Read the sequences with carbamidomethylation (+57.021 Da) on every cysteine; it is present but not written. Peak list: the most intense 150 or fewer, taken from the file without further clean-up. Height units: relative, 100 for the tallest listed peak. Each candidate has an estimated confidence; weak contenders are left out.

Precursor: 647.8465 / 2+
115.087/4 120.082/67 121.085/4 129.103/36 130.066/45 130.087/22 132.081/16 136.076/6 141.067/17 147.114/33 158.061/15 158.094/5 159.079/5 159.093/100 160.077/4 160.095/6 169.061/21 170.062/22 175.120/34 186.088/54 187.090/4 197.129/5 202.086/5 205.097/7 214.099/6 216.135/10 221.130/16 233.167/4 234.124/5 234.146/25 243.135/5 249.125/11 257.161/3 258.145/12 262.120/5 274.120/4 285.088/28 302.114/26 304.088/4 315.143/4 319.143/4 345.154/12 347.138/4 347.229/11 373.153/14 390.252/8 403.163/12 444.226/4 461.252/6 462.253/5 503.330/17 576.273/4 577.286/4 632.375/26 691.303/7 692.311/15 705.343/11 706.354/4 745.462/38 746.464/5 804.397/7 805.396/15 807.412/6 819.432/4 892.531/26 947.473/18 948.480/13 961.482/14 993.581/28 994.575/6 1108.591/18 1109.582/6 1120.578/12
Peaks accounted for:
  175.120 y1
  390.252 y3
  503.330 y4
  632.375 y5
  745.462 y6
  892.531 y7
  993.581 y8
  1108.591 y9
  302.114 b2
  403.163 b3
  1120.578 b9
  158.094 y1-17
  285.088 b2-17
  274.120 a2
  216.135 internal SK
  221.130 internal TF-28
  243.135 internal IE
  249.125 internal TF
  120.082 imm(F)
  159.093 imm(W)
  121.085 imm(F)+i
  160.095 imm(W)+i
  746.464 y6+i
ID: WN(+0.98)TFIELSKR
P(correct): 99%
Molecular formula: C60H91N15O17
Precursor mass error: +5.2 ppm
Bond coverage: 8 of 9
Residues whose order the peaks leave open: S8-K9

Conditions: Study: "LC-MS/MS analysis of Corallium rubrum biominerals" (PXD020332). The sample under study is from Corallium rubrum. The study characterises the proteins of the organic matrix of the two calcite biominerals of the Mediterranean red coral, the axial skeleton and the sclerites, to understand octocoral biomineralization and its evolution. Pooled axial skeleton and sclerite material was decalcified and split into acid-soluble and acid-insoluble organic matrix fractions, each analysed once by LC-MS/MS. Hypochlorite-cleaned biominerals decalcified in 4% acetic acid; soluble and insoluble matrices separated, short SDS-PAGE single band, in-gel trypsin digestion; nanoLC C18 40 min gradient, Q Exactive HF, positive DDA top10 HCD. Experimental condition: material: sclerites; extract: insoluble organic matrix (acetic acid insoluble); setting: aquarium-cultured colonies, 18 °C seawater. Proteins were subjected to digestion with trypsin. Data acquired on Q Exactive HF.